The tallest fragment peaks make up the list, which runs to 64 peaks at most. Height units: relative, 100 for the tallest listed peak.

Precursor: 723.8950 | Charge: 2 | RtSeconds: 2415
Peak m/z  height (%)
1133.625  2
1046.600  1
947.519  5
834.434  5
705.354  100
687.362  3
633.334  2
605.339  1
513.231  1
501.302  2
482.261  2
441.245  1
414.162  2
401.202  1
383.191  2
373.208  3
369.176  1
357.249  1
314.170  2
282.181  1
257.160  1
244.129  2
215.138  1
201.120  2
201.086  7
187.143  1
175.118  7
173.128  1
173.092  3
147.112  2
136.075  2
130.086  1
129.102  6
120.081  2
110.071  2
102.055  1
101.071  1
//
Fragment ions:
- 147.112: y1
- 373.208: y3
- 501.302: y4
- 687.362: y6
- 834.434: y7
- 947.519: y8
- 1133.625: y10
- 201.086: b2
- 314.170: b3
- 401.202: b4
- 129.102: y1-H2O
- 130.086: y1-NH3
- 383.191: b4-H2O
- 482.261: b5-H2O
- 173.092: a2
- 102.055: Imm-E
- 120.081: Imm-F
Matches:
#1 AELSVIFADKPEK, almost certain
Elemental formula: C66H107N15O21
Monoisotopic mass: 1445.7766 Da
Share of listed intensity explained: 27%
Bond coverage: 9 of 12
Protein's organism: Mus musculus
Residues whose order the peaks leave open: A1-E2, A8-D9, P11-E12

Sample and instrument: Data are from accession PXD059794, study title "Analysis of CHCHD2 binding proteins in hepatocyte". The biological material was derived from Mus musculus. Recorded for this sample: material: primary hepatocytes; genotype: overexpression of human CHCHD2 (adenovirus); extract: co-immunoprecipitation eluate. Digestion protease: trypsin. Measurements were performed with Q Exactive HF as the instrument.